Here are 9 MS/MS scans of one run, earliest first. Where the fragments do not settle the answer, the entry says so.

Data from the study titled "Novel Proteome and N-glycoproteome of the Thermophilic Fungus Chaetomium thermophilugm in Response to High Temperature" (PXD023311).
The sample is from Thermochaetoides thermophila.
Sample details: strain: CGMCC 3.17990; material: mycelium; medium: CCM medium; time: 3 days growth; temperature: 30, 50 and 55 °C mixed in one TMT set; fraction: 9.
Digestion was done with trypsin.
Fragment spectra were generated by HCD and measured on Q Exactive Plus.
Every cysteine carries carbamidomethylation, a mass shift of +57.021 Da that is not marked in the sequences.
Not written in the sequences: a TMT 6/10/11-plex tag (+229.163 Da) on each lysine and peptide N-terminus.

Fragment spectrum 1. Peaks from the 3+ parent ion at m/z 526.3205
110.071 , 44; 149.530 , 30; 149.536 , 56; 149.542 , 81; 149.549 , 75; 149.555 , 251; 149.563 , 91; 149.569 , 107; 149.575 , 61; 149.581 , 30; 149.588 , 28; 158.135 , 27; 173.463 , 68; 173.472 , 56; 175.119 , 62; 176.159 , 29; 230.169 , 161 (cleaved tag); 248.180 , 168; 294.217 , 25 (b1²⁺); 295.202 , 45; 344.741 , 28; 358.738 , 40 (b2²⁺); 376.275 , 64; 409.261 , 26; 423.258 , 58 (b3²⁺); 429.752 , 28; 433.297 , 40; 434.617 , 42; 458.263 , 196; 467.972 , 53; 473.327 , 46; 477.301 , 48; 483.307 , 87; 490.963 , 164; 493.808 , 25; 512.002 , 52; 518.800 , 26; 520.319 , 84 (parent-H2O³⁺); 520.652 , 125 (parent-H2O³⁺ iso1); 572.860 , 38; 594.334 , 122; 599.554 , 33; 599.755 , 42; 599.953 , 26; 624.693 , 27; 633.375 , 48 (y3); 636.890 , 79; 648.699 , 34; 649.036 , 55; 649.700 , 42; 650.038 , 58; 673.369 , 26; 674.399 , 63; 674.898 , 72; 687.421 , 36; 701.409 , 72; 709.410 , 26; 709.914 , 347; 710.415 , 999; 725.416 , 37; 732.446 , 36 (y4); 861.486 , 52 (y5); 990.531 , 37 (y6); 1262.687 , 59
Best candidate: KEEVKQE (0.50)

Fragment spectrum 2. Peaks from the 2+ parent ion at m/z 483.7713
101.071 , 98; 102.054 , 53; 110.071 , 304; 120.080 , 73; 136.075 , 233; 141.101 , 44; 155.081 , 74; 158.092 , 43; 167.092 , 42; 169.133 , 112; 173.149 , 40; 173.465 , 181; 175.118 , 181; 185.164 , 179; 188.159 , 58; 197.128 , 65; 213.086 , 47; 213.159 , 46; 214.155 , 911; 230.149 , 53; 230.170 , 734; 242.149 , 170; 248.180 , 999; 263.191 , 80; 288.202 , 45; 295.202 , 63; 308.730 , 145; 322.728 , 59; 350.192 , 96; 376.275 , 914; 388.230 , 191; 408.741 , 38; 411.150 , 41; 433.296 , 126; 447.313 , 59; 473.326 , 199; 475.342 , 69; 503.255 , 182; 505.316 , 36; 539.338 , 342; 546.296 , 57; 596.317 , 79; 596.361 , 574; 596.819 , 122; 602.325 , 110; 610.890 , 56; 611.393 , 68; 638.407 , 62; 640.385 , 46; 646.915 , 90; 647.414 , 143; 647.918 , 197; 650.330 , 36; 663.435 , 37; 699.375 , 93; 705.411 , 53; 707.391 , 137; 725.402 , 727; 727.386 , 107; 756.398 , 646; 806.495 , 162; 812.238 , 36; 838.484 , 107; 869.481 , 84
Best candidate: unassigned

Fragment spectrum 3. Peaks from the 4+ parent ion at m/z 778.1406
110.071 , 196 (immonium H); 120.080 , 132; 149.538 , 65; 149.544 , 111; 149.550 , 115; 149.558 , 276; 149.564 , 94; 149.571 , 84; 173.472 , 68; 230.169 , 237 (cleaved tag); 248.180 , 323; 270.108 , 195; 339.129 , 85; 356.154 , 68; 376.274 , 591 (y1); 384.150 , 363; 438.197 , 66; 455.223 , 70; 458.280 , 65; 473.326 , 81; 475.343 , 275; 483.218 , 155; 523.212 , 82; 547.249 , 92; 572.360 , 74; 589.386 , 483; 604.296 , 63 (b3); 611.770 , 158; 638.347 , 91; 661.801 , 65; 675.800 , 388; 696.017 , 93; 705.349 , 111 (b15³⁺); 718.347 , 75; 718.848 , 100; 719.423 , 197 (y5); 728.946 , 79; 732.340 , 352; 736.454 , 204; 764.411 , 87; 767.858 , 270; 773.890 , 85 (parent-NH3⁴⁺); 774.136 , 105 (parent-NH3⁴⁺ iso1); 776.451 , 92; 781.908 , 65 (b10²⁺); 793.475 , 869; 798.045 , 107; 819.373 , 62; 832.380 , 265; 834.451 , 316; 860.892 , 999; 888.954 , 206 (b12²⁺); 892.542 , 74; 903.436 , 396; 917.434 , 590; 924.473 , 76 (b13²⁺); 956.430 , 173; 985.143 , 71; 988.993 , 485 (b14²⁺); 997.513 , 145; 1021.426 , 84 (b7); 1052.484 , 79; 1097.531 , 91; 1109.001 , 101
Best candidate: CVDACADALKVDAEHYNGANTK (0.65)

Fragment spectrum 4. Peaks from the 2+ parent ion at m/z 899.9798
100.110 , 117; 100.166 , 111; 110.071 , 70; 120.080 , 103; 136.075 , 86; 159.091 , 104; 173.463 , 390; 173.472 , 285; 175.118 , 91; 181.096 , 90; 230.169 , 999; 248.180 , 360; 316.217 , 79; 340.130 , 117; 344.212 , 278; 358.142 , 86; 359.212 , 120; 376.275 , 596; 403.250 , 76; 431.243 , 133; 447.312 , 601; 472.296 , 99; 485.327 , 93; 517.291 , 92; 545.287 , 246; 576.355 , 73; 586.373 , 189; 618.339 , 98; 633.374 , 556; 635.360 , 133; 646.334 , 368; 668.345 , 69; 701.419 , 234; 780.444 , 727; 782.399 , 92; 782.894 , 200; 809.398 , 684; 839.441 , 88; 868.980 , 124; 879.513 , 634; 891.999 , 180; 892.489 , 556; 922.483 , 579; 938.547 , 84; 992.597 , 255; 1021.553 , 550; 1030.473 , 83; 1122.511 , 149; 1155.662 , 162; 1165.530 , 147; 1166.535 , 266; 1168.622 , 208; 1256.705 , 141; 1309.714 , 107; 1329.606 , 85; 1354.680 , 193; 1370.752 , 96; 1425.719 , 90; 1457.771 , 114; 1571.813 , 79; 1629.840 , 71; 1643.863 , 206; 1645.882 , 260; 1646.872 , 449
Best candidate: not identified

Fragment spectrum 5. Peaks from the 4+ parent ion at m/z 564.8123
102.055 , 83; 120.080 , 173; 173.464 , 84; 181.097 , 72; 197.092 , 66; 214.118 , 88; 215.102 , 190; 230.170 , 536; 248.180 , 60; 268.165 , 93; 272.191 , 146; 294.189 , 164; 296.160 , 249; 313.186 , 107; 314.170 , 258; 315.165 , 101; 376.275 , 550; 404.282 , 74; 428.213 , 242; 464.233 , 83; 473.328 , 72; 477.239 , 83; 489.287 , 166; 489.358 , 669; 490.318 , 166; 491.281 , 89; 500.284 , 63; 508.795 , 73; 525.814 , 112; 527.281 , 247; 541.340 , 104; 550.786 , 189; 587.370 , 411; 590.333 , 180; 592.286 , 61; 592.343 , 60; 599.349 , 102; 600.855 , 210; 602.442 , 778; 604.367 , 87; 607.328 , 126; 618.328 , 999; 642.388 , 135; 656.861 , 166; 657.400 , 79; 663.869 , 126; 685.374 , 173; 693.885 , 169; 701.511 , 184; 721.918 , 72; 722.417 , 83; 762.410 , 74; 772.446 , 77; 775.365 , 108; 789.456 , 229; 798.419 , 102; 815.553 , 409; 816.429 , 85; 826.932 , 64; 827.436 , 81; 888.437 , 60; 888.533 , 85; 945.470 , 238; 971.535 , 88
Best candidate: no peptide assigned

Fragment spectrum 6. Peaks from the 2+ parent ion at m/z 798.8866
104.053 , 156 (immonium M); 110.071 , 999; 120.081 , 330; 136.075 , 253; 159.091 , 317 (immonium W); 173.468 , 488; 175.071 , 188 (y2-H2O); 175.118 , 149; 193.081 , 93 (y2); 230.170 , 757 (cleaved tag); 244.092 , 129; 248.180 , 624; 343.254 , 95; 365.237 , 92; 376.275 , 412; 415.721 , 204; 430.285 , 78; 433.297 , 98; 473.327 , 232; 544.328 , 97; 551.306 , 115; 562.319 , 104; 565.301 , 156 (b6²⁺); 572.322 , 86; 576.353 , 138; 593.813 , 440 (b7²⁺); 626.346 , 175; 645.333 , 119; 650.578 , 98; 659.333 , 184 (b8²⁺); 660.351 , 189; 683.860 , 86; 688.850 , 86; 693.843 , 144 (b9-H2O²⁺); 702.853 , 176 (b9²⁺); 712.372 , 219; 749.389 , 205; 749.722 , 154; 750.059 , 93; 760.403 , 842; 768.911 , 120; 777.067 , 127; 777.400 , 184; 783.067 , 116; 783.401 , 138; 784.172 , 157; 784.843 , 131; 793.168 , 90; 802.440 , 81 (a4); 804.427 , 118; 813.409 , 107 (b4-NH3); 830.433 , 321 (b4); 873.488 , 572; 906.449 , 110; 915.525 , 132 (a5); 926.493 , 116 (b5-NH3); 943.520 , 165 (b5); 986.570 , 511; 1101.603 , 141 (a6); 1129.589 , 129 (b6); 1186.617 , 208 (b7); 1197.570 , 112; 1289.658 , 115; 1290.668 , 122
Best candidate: RWEEIWGMSSS (0.80)

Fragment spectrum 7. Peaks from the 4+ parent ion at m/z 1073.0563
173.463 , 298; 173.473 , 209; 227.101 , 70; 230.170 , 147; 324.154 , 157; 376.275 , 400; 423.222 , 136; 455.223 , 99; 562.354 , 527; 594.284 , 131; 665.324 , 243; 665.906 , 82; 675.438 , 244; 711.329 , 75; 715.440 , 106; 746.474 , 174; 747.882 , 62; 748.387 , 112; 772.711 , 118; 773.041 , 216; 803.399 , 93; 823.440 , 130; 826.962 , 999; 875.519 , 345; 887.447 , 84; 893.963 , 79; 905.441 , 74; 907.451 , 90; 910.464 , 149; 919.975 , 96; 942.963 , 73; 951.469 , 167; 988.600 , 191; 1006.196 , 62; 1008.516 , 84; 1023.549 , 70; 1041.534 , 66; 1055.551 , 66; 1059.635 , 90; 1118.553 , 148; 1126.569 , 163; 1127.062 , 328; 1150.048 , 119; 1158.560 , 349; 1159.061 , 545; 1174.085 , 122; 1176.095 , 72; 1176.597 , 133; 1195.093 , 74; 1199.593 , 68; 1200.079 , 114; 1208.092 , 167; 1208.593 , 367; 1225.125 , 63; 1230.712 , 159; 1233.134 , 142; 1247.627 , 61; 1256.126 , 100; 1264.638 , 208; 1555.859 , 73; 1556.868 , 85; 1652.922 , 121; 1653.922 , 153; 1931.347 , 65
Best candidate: unidentified

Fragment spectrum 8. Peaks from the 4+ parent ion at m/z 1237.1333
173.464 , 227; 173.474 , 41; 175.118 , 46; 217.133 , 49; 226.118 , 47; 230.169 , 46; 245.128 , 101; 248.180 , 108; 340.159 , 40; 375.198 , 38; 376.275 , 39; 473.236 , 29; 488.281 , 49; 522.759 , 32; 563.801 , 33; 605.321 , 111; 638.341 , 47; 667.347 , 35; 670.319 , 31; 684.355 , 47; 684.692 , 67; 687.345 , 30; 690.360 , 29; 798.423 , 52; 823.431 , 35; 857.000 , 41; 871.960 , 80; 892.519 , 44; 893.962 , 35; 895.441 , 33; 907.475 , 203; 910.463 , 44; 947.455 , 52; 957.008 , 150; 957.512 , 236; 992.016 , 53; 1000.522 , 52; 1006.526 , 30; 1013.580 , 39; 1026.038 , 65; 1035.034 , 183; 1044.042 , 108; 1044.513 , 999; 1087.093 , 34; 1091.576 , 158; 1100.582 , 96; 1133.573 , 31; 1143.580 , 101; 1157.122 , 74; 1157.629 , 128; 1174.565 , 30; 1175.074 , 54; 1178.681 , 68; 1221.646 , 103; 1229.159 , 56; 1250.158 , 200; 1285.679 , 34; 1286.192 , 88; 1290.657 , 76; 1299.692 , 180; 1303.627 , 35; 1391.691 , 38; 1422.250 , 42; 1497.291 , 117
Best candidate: no peptide assigned

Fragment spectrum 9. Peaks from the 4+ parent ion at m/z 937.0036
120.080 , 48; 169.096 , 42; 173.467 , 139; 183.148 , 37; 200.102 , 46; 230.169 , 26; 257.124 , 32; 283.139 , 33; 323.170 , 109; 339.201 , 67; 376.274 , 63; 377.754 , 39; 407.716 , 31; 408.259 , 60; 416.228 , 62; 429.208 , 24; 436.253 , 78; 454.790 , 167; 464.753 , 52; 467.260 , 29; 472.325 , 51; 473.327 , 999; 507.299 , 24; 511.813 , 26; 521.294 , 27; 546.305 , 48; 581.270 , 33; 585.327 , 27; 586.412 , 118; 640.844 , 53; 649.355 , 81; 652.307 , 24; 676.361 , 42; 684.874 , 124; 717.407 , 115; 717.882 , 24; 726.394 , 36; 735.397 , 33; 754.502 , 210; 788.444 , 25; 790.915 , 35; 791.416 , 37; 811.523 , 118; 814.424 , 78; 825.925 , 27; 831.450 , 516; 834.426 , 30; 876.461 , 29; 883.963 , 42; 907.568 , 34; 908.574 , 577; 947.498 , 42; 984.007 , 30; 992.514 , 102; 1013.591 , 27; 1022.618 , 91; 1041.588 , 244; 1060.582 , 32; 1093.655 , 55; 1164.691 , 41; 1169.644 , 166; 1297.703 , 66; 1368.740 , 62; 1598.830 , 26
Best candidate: no peptide assigned